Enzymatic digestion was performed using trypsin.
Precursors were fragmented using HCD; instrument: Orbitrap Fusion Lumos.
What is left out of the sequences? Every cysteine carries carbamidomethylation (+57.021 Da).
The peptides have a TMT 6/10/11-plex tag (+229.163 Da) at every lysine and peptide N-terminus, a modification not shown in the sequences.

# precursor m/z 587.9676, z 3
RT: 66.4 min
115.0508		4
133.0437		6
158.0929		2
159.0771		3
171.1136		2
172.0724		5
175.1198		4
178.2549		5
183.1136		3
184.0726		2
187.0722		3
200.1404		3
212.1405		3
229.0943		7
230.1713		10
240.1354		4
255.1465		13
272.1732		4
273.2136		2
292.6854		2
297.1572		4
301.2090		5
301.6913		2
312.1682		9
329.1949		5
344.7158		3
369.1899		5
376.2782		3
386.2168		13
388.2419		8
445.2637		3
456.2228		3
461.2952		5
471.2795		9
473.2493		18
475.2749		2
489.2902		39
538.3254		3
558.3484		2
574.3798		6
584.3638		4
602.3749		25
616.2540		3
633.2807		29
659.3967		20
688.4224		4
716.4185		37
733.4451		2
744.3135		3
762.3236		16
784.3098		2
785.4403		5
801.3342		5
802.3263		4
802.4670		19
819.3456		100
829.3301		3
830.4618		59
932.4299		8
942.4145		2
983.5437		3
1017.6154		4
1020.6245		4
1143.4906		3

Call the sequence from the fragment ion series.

The precursor has m/z 587.9676 and charge 3+, which gives a neutral mass of 1760.881 Da.

y series, C-terminal end first, starting from the mass of water plus a proton (19.018):
y1 175.1198: +156.1020 = R
y2 272.1732: +97.0534 = P
y3 329.1949: +57.0217 = G
y4 386.2168: +57.0219 = G
y5 473.2493: +87.0325 = S
y6 633.2807: +160.0314 = C(+57.02)
y7 762.3236: +129.0429 = E
y8 819.3456: +57.0220 = G
y9 932.4299: +113.0843 = L/I
Taking the last y ion from MH+ leaves 829.46 = an unassigned stretch

b series read N-terminus first; origin at a proton (1.007):
b1 301.2090: +300.2017 = A with the terminal +229.16
b2 388.2419: +87.0329 = S
b3 489.2902: +101.0483 = T
b4 602.3749: +113.0847 = L/I
b5 659.3967: +57.0218 = G
b6 716.4185: +57.0218 = G
b7 830.4618: +114.0433 = N

The matched peptide reads ASTLGGNIGECSGGPR and has a calculated mass of 1760.868 Da. The masses do not tell L from I, so that choice is not read from the ladders.

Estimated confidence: 99%
Peaks accounted for:
m/z 175.1198: y1
m/z 272.1732: y2
m/z 329.1949: y3
m/z 386.2168: y4
m/z 473.2493: y5
m/z 633.2807: y6
m/z 762.3236: y7
m/z 819.3456: y8
m/z 932.4299: y9
m/z 301.2090: b1
m/z 388.2419: b2
m/z 489.2902: b3
m/z 602.3749: b4
m/z 659.3967: b5
m/z 716.4185: b6
m/z 830.4618: b7
m/z 158.0929: y1-NH3
m/z 255.1465: y2-NH3
m/z 312.1682: y3-NH3
m/z 369.1899: y4-NH3
m/z 456.2228: y5-NH3
m/z 616.2540: y6-NH3
m/z 744.3135: y7-H2O
m/z 801.3342: y8-H2O
m/z 802.3263: y8-NH3
m/z 1143.4906: y12-NH3
m/z 471.2795: b3-H2O
m/z 584.3638: b4-H2O
m/z 983.5437: b9-NH3
m/z 273.2136: a1
m/z 461.2952: a3
m/z 574.3798: a4
m/z 688.4224: a6
m/z 802.4670: a7
m/z 115.0508: internal-GG
m/z 159.0771: internal-GE-CO
m/z 171.1136: internal-LG
m/z 172.0724: internal-GN
m/z 187.0722: internal-GE
m/z 229.0943: internal-GGN
m/z 133.0437: imm(C(cam))
m/z 230.1713: cleaved tag